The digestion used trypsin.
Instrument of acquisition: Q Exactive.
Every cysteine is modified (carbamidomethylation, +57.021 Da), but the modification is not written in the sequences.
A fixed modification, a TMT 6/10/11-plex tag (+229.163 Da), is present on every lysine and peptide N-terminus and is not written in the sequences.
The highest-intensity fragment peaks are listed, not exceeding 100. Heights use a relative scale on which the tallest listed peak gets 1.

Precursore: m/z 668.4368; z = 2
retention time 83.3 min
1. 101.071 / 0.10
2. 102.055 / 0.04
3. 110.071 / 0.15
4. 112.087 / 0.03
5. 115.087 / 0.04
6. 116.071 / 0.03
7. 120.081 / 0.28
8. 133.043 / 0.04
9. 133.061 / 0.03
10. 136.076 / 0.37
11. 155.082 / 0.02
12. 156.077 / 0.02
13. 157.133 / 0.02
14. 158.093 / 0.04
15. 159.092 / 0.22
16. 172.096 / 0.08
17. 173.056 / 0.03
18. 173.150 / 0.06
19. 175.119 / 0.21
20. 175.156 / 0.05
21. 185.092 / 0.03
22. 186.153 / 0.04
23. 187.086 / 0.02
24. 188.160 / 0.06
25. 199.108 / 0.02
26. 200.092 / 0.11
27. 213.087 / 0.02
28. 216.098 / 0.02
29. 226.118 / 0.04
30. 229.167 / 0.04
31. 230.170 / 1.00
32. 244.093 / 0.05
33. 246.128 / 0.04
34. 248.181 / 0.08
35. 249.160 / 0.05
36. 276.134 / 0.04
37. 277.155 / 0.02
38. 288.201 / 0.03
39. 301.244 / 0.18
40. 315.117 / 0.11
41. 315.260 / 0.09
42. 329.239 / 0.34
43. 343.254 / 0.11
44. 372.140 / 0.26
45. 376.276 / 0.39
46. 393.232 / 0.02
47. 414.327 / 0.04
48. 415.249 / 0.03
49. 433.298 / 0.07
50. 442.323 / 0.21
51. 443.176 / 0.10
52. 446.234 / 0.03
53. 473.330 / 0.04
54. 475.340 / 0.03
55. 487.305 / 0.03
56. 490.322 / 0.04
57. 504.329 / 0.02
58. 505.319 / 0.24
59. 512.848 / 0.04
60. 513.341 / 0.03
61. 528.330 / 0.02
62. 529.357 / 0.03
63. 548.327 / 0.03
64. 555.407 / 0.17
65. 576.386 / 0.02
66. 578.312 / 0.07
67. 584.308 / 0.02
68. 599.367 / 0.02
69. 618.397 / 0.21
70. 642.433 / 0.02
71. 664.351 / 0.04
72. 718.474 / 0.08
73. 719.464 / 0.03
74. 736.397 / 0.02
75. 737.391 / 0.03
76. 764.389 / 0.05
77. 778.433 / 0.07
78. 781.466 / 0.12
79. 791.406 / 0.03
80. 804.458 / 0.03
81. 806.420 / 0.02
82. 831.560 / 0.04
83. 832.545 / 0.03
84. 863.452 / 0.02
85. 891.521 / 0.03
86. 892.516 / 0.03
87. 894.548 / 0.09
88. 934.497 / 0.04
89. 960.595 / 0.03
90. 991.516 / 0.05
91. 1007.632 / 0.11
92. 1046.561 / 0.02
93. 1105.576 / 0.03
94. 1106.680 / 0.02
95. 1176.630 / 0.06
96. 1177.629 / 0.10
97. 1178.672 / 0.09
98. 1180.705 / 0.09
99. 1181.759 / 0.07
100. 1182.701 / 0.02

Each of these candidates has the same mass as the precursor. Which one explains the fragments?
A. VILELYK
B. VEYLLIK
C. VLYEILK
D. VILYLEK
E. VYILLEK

Candidate D, VILYLEK. b and y ions matched: 9 for A, 5 for B, 7 for C, 12 for D and 9 for E.

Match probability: 0.99
Peak annotations:
E immonium 102.06
Y immonium 136.08
whole tag 230.17
a1 301.24
b1 329.24
y1 376.28
a2 414.33
b2 442.32
y2-H2O 487.31
y2 505.32
b3 555.41
y3 618.40
b4 718.47
y4 781.47
b5 831.56
y5 894.55
b6 960.60
y6 1007.63